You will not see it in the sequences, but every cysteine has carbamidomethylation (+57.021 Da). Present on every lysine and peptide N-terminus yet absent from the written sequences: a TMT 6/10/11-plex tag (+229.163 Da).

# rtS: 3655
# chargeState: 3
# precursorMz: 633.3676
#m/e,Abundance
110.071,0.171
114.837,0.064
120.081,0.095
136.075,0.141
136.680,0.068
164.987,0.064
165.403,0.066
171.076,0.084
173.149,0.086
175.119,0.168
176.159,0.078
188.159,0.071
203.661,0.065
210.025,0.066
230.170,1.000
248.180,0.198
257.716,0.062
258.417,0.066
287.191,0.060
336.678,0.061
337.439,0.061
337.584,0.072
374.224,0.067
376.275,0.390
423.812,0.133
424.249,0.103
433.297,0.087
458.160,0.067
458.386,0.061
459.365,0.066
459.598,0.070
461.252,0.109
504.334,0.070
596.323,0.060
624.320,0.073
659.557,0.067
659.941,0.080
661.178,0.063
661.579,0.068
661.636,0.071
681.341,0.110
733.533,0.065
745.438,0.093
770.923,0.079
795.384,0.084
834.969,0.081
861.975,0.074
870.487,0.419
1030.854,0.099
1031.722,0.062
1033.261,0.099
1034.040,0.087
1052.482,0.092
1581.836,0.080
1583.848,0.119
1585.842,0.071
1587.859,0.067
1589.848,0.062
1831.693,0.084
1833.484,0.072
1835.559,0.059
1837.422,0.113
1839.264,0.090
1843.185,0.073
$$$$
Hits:
1. GSSYGNQELKK	almost certain, 99%
Share of listed intensity explained: 35%
Protein: 1-acyl-sn-glycerol-3-phosphate acyltransferase gamma (Agpat3, Q9D517)
Position in protein: 364-374
Ions assigned: Imm-Y at 136.08, whole tag at 230.17, b1 at 287.19, b2 at 374.22, y1 at 376.28, y3^2 at 423.81, b3 at 461.25, a4 at 596.32, b4 at 624.32, b5 at 681.34, y2 at 733.53, b6 at 795.38, b8 at 1052.48

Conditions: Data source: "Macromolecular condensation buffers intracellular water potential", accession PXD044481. The sample under study is from Mus musculus. Sample details: material: primary lung fibroblasts; tmt channels: control, hypoosmotic, hyperosmotic, low temperature, high temperature (duplicates) mixed in one run. Peptides were produced with trypsin as the protease. Peptides were fragmented with HCD and the spectra were recorded on Q Exactive.